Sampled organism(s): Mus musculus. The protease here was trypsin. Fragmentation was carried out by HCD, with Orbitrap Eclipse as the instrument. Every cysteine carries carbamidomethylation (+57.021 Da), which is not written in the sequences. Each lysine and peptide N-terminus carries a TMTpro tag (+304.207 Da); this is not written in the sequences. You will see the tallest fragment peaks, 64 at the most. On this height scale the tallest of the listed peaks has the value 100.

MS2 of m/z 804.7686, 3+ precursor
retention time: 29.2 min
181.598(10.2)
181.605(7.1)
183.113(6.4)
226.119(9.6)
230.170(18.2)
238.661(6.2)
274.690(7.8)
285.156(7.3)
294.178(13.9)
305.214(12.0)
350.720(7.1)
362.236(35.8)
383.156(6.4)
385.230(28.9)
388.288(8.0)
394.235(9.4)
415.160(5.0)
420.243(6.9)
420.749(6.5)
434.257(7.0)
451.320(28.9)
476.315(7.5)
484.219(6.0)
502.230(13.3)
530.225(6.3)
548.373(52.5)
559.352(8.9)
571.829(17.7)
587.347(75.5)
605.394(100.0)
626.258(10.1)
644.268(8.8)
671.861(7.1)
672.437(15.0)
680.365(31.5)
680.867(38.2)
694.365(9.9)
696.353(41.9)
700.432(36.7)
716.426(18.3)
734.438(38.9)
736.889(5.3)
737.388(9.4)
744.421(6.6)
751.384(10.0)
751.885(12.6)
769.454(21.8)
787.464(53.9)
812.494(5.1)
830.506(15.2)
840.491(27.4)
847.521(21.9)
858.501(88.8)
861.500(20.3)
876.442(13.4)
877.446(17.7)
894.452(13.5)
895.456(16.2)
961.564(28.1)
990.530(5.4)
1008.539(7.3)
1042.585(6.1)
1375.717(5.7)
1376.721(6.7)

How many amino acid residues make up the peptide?
Residue count: 17.

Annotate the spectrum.
y3 = 605.394, b6 = 858.501, b3 = 587.347, b5 = 787.464, y2 = 548.373, y4 = 734.438, b4 = 700.432, b1 = 362.236, y1 = 451.320, y6 = 961.564, b6-H2O = 840.491, y5 = 847.521, b5-H2O = 769.454, y4-H2O = 716.426, a6 = 830.506, a4 = 672.437, intact tag = 305.214, int. PQ = 226.119, a3 = 559.352, y2²⁺ = 274.690, b8 = 1042.585

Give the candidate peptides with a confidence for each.
GPQISAPSM[+15.9949]DFNLEGPK
Certainty: 0.90